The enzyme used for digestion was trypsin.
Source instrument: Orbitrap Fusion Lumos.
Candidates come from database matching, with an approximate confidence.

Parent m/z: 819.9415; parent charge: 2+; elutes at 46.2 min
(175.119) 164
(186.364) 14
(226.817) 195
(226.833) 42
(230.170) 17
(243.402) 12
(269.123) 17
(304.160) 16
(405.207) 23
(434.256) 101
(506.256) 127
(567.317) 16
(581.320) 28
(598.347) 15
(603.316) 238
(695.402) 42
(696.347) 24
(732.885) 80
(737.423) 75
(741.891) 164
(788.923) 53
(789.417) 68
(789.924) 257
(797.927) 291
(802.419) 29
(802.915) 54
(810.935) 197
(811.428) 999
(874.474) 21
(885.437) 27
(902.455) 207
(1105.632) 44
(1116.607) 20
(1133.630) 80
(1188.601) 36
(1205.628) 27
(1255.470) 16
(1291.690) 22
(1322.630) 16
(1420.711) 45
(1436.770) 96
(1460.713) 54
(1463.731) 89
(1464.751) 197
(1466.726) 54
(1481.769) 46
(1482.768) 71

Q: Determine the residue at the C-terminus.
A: R, that is, arginine.

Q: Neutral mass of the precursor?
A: 1637.868 Da = 2 × (m/z − 1.00728).

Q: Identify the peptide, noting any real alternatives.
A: (tmtpro)-EFRPGIETTER
Confidence in the match: 99%

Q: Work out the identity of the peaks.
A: 811.428 is parent-NH3++, 603.316 is y10++, 902.455 is y8, 810.935 is parent-H2O++, 1464.751 is b10, 175.119 is y1, 506.256 is y4, 434.256 is b1, 1436.770 is a10, 732.885 is b10++, 1133.630 is b7, 737.423 is b3, 1105.632 is a7, 1188.601 is y10-NH3, 581.320 is b2, 885.437 is y8-NH3, 1205.628 is y10, 405.207 is y3, 874.474 is b5-NH3, 1116.607 is b7-NH3, 304.160 is y2, 567.317 is b7++

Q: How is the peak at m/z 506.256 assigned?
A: Ion y4 is the peak at m/z 506.256: the last 4 residues (TTER), charge 1+.

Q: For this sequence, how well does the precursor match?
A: The deviation from the calculated m/z of 819.9422 is -0.8 ppm.